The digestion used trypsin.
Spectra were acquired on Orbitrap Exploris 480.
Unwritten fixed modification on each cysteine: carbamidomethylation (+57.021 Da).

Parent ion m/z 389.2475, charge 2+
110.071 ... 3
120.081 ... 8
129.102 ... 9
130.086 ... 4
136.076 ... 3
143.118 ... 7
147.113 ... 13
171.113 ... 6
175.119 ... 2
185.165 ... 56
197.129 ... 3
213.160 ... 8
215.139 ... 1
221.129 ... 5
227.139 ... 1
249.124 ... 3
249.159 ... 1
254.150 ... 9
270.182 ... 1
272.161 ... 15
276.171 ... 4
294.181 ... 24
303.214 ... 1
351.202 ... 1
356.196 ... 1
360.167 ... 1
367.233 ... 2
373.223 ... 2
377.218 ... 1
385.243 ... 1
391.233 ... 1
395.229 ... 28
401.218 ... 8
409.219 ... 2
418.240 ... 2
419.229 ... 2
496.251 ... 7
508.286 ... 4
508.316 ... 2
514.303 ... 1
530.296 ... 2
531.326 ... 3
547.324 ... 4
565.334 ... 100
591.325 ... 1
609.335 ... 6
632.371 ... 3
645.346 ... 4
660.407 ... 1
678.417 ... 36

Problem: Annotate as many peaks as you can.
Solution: y1 at 147.11 | y2 at 294.18 | y3 at 395.23 | y4 at 508.32 | y5 at 565.33 | y6 at 678.42 | b2 at 213.16 | b3 at 270.18 | y1-H2O at 129.10 | y1-NH3 at 130.09 | y2-H2O at 276.17 | y3-H2O at 377.22 | y5-H2O at 547.32 | y6-H2O at 660.41 | a2 at 185.17 | internal IG-CO at 143.12 | internal IG at 171.11 | internal IT-H2O at 197.13 | internal IT at 215.14 | internal TF-CO at 221.13 | internal TF at 249.12 | internal GIT-H2O at 254.15 | internal GIT at 272.16 | internal IGIT at 385.24 | internal GITF at 419.23 | imm(F) at 120.08

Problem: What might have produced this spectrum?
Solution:
* VIGITFK [0.99]

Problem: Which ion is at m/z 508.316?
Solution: The identity of the m/z 508.316 peak is y4: the last 4 residues (ITFK), charge 1+.

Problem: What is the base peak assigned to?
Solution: m/z 565.334: y5, the last 5 residues (GITFK), charge 1+.

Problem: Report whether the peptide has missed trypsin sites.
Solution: No, none.